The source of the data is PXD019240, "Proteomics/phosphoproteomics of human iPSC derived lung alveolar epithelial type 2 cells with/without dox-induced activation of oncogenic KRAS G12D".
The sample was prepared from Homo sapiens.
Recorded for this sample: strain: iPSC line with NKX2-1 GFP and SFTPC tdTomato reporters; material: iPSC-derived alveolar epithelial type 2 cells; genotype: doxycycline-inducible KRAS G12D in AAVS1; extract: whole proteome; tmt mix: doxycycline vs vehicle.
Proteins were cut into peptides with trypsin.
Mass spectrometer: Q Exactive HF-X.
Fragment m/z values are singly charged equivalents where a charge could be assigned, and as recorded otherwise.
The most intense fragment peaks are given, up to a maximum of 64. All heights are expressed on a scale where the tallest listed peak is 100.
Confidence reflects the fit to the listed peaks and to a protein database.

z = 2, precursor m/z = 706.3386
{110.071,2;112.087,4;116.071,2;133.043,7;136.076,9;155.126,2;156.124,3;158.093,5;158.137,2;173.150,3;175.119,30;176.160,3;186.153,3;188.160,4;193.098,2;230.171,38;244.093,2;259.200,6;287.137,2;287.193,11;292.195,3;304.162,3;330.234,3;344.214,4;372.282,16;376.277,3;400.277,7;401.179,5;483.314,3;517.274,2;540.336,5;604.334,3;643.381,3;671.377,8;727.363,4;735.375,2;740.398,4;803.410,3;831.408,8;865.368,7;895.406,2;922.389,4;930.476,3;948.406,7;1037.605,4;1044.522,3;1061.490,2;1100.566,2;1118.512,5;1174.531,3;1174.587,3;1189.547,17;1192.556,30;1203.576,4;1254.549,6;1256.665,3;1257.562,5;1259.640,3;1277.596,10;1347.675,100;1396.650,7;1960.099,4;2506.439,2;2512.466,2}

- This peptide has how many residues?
  A total of 10 residues.

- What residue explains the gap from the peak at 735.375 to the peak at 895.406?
  The gap amounts to 160.031; the matching residue is cysteine (C) with carbamidomethylation at residue mass 160.031.

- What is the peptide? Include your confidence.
  [TMT6plex]-GLM[Oxidation]GMC[Carbamidomethyl]VNER
Conf.: very strong, 99%
Other contenders: none found

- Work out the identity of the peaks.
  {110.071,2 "unknown";112.087,4 "imm(R-NH3)";116.071,2 "unknown";133.043,7 "imm(C(cam))";136.076,9 "unknown";155.126,2 "unknown";156.124,3 "unknown";158.093,5 "y1-NH3";158.137,2 "unknown";173.150,3 "unknown";175.119,30 "y1";176.160,3 "unknown";186.153,3 "unknown";188.160,4 "unknown";193.098,2 "unknown";230.171,38 "cleaved tag";244.093,2 "unknown";259.200,6 "a1";287.137,2 "y2-NH3";287.193,11 "b1";292.195,3 "unknown";304.162,3 "y2";330.234,3 "unknown";344.214,4 "unknown";372.282,16 "a2";376.277,3 "unknown";400.277,7 "b2";401.179,5 "y3-NH3";483.314,3 "b3-CH4SO";517.274,2 "y4";540.336,5 "b4-CH4SO";604.334,3 "b4";643.381,3 "unknown";671.377,8 "b5-CH4SO";727.363,4 "unknown";735.375,2 "b5";740.398,4 "unknown";803.410,3 "unknown";831.408,8 "b6-CH4SO";865.368,7 "y7";895.406,2 "b6";922.389,4 "unknown";930.476,3 "b7-CH4SO";948.406,7 "y8-CH4SO";1037.605,4 "unknown";1044.522,3 "b8-CH4SO";1061.490,2 "y9-CH4SO";1100.566,2 "unknown";1118.512,5 "unknown";1174.531,3 "unknown";1174.587,3 "unknown";1189.547,17 "unknown";1192.556,30 "unknown";1203.576,4 "unknown";1254.549,6 "unknown";1256.665,3 "unknown";1257.562,5 "unknown";1259.640,3 "unknown";1277.596,10 "unknown";1347.675,100 "unknown";1396.650,7 "unknown";1960.099,4 "unknown";2506.439,2 "unknown";2512.466,2 "unknown"}

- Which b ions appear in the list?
  b1, b2, b4, b5 and b6.

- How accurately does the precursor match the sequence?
  Theoretical m/z 706.3383; mass error +0.4 ppm.